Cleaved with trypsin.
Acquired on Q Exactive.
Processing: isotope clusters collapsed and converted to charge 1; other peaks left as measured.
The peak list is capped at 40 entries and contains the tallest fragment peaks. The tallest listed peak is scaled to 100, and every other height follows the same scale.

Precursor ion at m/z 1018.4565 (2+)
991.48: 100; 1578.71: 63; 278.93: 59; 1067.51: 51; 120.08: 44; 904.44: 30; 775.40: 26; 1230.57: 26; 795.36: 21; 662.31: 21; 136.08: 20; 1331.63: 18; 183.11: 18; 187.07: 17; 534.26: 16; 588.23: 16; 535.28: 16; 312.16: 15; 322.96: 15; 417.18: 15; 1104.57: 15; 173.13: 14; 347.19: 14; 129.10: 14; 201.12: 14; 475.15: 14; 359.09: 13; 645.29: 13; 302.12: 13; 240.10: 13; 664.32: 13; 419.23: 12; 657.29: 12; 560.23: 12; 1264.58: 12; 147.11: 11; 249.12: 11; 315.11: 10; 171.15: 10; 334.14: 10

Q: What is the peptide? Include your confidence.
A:
  VTEQPGC(cam)C(cam)LPVMEAESTK, probability 0.99

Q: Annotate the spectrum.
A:
| m/z | ion |
|---|---|
| 147.11 | y1 |
| 535.28 | y5 |
| 664.32 | y6 |
| 795.36 | y7 |
| 991.48 | y9 |
| 1104.57 | y10 |
| 1578.71 | y14 |
| 201.12 | b2 |
| 129.10 | y1-H2O |
| 183.11 | b2-H2O |
| 312.16 | b3-H2O |
| 173.13 | a2 |
| 315.11 | internal PGC(cam) |
| 475.15 | internal PGC(cam)C(cam) |
| 588.23 | internal PGC(cam)C(cam)L |
| 657.29 | internal PVMEAE |

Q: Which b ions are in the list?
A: b2.